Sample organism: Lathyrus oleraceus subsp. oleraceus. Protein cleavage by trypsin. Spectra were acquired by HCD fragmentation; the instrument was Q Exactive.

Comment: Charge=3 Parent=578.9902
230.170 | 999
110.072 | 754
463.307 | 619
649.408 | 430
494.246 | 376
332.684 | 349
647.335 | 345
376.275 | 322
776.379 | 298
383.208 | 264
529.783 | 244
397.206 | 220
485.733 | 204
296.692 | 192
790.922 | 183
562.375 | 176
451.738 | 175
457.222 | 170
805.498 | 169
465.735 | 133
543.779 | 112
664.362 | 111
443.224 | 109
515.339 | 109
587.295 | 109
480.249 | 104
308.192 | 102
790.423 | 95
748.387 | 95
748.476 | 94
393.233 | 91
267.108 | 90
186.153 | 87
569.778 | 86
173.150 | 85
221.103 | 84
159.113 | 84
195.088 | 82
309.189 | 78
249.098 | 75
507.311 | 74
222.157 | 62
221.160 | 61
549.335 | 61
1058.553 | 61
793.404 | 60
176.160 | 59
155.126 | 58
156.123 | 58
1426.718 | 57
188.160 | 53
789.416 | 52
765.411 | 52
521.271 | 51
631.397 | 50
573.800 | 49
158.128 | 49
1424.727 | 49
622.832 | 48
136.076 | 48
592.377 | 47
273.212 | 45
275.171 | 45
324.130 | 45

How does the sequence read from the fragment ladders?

With a charge of 3+, the precursor at m/z 578.9902 amounts to 1733.949 Da as a neutral molecule.

The y ions, taken from the C-terminus, build up from water plus a proton (19.018):
y1 376.275: +357.257 = K(+229.16)
y2 463.307: +87.032 = S
y3 562.375: +99.068 = V
y4 649.408: +87.033 = S
y5 748.476: +99.068 = V
y6 805.498: +57.022 = G
MH+ - last y ion: 929.46 = a stretch of undetermined residues

b-ion series, N-terminus onward, starting at 1.007 (a proton):
b1 393.233: +392.226 = Y with the terminal +229.16
b2 549.335: +156.102 = R
b3 664.362: +115.027 = D
b4 793.404: +129.042 = E

Joining the ladders at b 793.404 and y 805.498: 137.06 = H

The spectrum is assigned to (tmt)-YRDEHGVSVSK(tmt), calculated mass 1733.947 Da.

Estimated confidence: 0.99
Fragment matches:
H immonium: 110.072
Y immonium: 136.076
internal HG: 195.088
cleaved tag: 230.170
internal EH-H2O: 249.098
internal EH: 267.108
b2^2: 275.171
internal EHG: 324.130
b3^2: 332.684
y1: 376.275
b1: 393.233
b4^2: 397.206
b5-NH3^2: 457.222
y2: 463.307
b5^2: 465.735
b6-NH3^2: 485.733
b6^2: 494.246
b7^2: 543.779
b2: 549.335
y3: 562.375
b8^2: 587.295
y4-H2O: 631.397
b3-NH3: 647.335
y4: 649.408
b3: 664.362
y5: 748.476
a4: 765.411
b4-NH3: 776.379
b4: 793.404
y6: 805.498